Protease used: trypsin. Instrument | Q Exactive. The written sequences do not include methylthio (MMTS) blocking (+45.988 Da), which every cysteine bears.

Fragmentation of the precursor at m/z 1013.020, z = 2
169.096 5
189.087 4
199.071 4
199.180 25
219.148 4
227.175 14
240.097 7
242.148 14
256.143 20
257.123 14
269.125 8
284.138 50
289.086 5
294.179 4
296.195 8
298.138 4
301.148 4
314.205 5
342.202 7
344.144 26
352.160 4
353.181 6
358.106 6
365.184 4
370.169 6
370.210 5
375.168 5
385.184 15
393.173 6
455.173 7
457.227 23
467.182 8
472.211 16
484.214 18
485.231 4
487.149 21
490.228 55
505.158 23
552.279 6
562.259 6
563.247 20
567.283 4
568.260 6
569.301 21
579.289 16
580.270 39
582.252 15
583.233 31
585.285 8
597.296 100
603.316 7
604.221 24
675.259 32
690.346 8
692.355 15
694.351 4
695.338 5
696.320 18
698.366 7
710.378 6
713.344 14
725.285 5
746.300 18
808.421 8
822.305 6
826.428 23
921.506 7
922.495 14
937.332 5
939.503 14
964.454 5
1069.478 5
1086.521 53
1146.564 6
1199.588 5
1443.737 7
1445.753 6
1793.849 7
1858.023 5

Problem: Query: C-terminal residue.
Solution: Serine, S.

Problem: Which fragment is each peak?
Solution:
| m/z | ion |
|---|---|
| 393.173 | y3 |
| 490.228 | y4 |
| 603.316 | y5 |
| 1086.521 | y10 |
| 1199.588 | y11 |
| 257.123 | b2 |
| 370.210 | b3 |
| 485.231 | b4 |
| 713.344 | b6 |
| 826.428 | b7 |
| 939.503 | b8 |
| 189.087 | y2-H2O |
| 375.168 | y3-H2O |
| 472.211 | y4-H2O |
| 1069.478 | y10-NH3 |
| 240.097 | b2-NH3 |
| 353.181 | b3-NH3 |
| 582.252 | b5-H2O |
| 583.233 | b5-NH3 |
| 695.338 | b6-H2O |
| 696.320 | b6-NH3 |
| 808.421 | b7-H2O |
| 921.506 | b8-H2O |
| 922.495 | b8-NH3 |
| 269.125 | PGN internal |
| 342.202 | DLL internal |
| 344.144 | IDD internal |
| 370.169 | PGNT internal |
| 385.184 | PWT internal |
| 457.227 | IDDL internal |
| 484.214 | PGNTN internal |
| 597.296 | PGNTNL internal |

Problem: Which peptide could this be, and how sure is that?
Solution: QQIDDLLLPGNTNLPWTS
P(correct): 99%
Also possible: none

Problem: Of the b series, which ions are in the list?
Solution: b2, b3, b4, b6, b7 and b8.

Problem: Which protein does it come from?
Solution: Mevalonate kinase (ERG12, P07277), residues 426 to 443.

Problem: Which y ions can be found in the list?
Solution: y3, y4, y5, y10 and y11.